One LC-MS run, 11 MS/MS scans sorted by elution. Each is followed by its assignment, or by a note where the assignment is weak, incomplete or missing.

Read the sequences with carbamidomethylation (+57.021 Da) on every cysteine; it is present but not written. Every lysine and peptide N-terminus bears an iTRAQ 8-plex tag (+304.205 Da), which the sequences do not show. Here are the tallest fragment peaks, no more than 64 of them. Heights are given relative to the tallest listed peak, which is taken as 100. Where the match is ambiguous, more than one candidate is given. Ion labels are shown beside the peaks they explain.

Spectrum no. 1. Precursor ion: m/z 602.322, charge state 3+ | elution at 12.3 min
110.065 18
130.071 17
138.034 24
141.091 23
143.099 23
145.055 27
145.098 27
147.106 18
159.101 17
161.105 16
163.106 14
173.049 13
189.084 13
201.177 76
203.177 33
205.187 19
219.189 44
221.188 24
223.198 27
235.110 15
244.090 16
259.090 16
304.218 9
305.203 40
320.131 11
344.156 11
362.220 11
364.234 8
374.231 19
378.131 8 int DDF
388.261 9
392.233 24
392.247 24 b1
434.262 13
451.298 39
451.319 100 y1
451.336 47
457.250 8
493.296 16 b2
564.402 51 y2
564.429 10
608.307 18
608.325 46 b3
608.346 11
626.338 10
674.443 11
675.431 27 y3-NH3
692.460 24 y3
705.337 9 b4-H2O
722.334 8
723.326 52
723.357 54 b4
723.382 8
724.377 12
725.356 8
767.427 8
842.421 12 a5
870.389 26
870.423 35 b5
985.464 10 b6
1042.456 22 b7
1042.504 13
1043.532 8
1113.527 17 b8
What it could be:
#1 STDDFN(+0.98)GAQLK [98%]
Precursor neutral mass: 1803.944 Da

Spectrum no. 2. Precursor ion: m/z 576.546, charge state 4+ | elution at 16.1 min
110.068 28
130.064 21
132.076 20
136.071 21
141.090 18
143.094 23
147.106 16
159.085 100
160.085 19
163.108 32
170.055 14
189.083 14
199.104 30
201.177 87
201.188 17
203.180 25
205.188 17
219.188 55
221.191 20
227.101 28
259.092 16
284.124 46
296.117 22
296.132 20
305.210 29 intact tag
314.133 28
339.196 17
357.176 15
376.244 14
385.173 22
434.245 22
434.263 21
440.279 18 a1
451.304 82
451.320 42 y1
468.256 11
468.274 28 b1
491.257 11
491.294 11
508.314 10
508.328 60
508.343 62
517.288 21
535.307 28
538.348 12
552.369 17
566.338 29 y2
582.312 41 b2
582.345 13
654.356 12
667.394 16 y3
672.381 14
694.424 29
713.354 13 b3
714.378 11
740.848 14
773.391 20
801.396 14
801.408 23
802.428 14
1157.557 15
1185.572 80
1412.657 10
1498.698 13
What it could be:
#1 YNMEN(+0.98)GGPAPEGITDK via the M+1 peak [60%]
#2 YNMENGGPAPEGITDK via the M+2 peak [5%]
#3 another sequence or form [35%]
The extra dalton could be deamidation or an isotope peak.
Precursor neutral mass: 2302.155 Da (M+1 peak)

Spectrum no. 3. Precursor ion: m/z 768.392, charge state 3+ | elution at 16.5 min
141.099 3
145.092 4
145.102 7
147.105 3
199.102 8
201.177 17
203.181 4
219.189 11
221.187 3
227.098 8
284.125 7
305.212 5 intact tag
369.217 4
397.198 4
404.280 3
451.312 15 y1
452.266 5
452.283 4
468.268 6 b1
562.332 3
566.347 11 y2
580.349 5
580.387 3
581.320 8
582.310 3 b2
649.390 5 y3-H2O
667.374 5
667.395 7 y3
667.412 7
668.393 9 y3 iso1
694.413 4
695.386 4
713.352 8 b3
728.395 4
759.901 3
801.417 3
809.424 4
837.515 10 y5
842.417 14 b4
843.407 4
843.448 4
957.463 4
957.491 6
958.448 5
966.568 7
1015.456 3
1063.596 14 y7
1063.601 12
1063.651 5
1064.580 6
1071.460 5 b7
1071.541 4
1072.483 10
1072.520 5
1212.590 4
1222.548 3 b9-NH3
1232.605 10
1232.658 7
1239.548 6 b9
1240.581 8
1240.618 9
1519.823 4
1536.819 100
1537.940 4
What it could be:
#1 YNMEN(+0.98)GGPAPEGITDK via the M+1 peak [90%]
Protein match: phosphoglucomutase (alpha-D-glucose-1,6-bisphosphate-dependent) (Ahy_A05g022320, A0A444Z2W0)
Precursor neutral mass: 2302.154 Da (M+1 peak)

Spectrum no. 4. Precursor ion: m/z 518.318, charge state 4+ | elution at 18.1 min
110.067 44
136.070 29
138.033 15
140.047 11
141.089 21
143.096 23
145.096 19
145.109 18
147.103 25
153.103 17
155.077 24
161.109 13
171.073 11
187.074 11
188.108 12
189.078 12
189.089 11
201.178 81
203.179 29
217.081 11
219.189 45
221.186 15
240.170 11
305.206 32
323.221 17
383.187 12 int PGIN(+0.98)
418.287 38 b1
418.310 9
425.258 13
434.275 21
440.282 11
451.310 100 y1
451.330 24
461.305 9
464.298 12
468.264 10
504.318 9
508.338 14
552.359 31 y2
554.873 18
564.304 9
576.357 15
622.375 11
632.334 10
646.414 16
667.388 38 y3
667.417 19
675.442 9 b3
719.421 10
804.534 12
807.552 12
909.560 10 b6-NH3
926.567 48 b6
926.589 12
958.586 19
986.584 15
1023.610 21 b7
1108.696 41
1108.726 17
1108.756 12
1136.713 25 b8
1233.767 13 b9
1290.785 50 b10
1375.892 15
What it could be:
#1 ITRPPGPIPGIN(+0.98)TK [98%]
Precursor neutral mass: 2069.243 Da

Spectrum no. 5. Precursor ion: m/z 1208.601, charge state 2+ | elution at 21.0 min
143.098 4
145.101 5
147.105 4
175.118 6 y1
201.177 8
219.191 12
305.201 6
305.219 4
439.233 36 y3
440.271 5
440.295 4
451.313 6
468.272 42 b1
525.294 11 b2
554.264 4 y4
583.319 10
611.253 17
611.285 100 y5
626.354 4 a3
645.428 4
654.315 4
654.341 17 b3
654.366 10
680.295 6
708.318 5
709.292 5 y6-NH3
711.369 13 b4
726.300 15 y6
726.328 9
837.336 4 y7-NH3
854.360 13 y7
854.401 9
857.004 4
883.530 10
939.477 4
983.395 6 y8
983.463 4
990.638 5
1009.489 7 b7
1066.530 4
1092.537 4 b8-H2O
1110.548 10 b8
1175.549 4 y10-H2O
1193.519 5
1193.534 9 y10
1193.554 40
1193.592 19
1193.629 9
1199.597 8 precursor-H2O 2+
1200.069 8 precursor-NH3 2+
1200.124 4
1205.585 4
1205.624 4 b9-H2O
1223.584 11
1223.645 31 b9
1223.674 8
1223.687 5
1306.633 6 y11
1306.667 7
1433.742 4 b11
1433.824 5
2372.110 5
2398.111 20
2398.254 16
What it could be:
#1 YGEGPSNTLPLEQN(+0.98)GDYTR [99%]
Precursor neutral mass: 2415.187 Da

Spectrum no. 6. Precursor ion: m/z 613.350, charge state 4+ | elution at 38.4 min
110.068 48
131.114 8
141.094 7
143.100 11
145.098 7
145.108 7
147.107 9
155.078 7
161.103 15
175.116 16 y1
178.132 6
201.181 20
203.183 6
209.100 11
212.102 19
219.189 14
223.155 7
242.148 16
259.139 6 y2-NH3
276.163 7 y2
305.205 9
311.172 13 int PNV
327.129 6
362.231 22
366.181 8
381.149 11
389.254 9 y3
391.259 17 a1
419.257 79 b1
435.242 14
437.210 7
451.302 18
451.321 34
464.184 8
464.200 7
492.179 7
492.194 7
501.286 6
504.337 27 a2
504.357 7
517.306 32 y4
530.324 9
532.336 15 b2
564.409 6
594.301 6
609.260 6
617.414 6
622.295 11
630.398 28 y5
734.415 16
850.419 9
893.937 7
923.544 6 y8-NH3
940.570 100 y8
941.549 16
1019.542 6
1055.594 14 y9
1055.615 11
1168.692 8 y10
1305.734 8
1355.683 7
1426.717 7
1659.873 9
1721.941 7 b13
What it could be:
#1 NLILQGDAH(+15.99)IDPNVLQLTR [50%]
#2 another sequence or form [50%]
Precursor neutral mass: 2449.371 Da

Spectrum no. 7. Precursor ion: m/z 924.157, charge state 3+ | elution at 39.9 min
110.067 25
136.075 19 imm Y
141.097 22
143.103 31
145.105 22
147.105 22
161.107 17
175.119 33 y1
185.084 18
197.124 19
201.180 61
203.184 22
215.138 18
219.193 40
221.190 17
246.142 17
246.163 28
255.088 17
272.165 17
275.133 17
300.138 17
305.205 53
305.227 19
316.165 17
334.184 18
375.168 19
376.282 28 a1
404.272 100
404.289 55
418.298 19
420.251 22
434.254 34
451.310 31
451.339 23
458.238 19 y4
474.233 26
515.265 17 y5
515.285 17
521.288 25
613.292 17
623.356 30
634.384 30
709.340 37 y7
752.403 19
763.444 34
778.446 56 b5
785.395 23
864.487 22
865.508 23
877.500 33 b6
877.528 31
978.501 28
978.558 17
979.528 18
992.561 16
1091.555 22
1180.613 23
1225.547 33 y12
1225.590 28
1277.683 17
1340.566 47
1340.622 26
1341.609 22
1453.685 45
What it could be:
#1 VPGYGVITNIINGGLECGHGPDAR [80%]
#2 another sequence or form [20%]
Precursor neutral mass: 2769.449 Da

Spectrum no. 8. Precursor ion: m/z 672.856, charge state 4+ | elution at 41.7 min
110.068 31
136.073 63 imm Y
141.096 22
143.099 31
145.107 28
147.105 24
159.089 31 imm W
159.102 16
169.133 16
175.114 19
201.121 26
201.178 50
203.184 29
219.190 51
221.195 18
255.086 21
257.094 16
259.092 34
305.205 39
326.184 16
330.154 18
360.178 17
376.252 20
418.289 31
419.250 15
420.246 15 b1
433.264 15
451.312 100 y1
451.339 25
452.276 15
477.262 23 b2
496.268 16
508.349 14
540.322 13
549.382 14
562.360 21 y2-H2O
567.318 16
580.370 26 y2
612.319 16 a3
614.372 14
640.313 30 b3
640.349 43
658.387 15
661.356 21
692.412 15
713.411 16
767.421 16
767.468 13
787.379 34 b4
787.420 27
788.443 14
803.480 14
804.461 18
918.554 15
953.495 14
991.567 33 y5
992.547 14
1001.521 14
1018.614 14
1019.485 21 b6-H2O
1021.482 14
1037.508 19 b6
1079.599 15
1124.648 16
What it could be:
#1 DGYFYSISASTLSPQWEK via the M+1 peak [35%]
#2 another sequence or form [65%]
Precursor neutral mass: 2687.395 Da (M+1 peak)

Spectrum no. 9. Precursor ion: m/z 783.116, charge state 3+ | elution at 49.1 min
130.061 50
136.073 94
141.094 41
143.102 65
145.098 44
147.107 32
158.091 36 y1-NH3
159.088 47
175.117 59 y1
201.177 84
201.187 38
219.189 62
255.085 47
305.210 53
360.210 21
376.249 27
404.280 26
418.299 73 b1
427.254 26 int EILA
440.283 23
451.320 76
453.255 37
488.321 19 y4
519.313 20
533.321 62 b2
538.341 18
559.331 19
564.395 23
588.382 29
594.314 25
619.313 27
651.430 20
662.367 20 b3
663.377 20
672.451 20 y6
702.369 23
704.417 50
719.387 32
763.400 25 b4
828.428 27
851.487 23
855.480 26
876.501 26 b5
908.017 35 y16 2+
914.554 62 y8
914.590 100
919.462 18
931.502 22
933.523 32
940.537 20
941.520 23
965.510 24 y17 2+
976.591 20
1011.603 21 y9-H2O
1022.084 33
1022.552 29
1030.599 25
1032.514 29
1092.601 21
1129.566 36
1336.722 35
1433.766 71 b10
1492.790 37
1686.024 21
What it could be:
#1 LDETLTANRN(+0.98)EILALLSR [75%]
#2 LDETLTAN(+0.98)RNEILALLSR [15%]
#3 LDETLTANRNEILALLSR via the M+1 peak [5%]
Precursor neutral mass: 2346.326 Da

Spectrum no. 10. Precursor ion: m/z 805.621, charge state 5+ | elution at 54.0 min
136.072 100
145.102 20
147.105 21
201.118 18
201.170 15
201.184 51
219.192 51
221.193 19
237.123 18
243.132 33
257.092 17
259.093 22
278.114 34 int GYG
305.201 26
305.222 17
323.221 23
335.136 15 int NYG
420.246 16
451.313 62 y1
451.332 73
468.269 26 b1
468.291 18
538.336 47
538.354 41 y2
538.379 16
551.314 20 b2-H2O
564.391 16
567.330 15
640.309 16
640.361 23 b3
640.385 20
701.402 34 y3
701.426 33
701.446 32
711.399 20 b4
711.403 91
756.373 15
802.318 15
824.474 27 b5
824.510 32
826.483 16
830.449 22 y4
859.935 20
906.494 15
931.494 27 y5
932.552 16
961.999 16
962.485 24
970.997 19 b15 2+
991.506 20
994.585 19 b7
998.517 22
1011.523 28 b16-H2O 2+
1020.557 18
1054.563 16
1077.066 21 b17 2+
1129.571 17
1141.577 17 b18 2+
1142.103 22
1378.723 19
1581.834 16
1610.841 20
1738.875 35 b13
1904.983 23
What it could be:
#1 YTAALLGYGEEHETTVLELTYNYGVTEYSK via the M+1 peak [75%]
#2 YTAALLGYGEEHETTVLELTYN(+0.98)YGVTEYSK [15%]
The extra dalton could be deamidation or an isotope peak.
Protein match: lactoylglutathione lyase (Ahy_A01g000788, A0A445EL39)
Precursor neutral mass: 4023.069 Da (M+1 peak)

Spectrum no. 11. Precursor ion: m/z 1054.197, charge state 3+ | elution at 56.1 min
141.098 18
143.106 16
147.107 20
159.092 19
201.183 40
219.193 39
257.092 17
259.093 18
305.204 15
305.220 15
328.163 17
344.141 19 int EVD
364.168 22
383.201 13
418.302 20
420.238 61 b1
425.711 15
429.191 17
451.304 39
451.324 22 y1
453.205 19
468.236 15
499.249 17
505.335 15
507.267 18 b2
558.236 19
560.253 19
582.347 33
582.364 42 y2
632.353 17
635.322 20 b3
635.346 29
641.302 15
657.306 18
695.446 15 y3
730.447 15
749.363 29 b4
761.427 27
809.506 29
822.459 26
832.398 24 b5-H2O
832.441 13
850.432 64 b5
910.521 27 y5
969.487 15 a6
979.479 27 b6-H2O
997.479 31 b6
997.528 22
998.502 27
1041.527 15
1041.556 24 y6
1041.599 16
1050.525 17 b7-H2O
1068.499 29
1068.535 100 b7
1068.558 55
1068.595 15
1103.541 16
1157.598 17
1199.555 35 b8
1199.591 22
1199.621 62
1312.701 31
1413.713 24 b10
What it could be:
#1 DSQNTFAMLTTFNEVDMTNLMK via the M+1 peak [75%]
#2 DSQNTFAMLTTFN(+0.98)EVDMTNLMK [25%]
The extra dalton could be deamidation or an isotope peak.
Precursor neutral mass: 3159.569 Da (M+1 peak)

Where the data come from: Material from Arachis hypogaea was analysed. Experimental condition: run type: fraction series; material: shell; extract: high-pH reversed-phase peptide fraction; itraq channels: mixed treatment conditions. Enzyme used for proteolysis: trypsin. Instrument for these spectra: TripleTOF 5600.